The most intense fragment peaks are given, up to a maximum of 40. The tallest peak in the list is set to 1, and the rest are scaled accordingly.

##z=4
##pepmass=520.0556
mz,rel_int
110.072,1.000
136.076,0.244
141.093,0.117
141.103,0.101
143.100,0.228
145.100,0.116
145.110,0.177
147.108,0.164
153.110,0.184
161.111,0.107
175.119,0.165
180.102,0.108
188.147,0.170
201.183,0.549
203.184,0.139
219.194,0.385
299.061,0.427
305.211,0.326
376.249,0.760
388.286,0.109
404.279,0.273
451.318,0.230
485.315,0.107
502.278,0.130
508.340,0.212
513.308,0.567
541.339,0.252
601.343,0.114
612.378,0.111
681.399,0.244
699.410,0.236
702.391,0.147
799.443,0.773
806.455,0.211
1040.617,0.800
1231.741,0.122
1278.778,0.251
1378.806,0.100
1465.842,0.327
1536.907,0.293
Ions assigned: 110.072 = immonium H | 799.443 = y7 | 376.249 = b1 | 513.308 = b2 | 1465.842 = y10 | 305.211 = tag ion | 1278.778 = b6 | 681.399 = b4-H2O | 699.410 = b4 | 175.119 = y1 | 702.391 = y6 | 502.278 = y4 | 1231.741 = y8 | 601.343 = y5 | 612.378 = b3 | 485.315 = a2 | 1378.806 = y9
Match: (itraq8)-AHVSFK(itraq8)PTVAQQR
Confidence: 99%
PTMs: an iTRAQ 8-plex tag on the N-terminus and an iTRAQ 8-plex tag on K6
Monoisotopic mass: 2076.2054 Da
Intensity explained: 49%
Bonds covered: 10 of 12
Residues the ladder does not order: A10-Q12

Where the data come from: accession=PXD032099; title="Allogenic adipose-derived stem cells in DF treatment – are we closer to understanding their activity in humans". Organism(s): Homo sapiens. Recorded for this sample: material: wound scraping; clinical group: neuropathic diabetic foot ulcer. Protein digestion was performed with trypsin. Mass spectrometer: Q Exactive. Fragment m/z values are singly charged equivalents where a charge could be assigned, and as recorded otherwise.